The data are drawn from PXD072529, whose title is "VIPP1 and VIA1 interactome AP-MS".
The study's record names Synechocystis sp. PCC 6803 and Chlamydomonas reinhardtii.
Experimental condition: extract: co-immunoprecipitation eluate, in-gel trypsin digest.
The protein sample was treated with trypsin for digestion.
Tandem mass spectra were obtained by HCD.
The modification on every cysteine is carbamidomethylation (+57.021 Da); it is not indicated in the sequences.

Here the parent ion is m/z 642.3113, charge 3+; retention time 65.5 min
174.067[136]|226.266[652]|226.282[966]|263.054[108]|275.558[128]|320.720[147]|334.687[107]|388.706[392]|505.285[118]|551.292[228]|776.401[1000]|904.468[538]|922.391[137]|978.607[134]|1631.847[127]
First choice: EFKVECEVGAPQVNYR [good]
Bonds covered: 4 of 15
Measured neutral mass: 1923.912 Da
Order not shown by the fragments: E1-E7, G9-A10, P11-Q12, V13-R16
What each peak is: {"388.71": "y6^2", "551.29": "y4", "776.40": "y6", "904.47": "y8", "922.39": "b7"}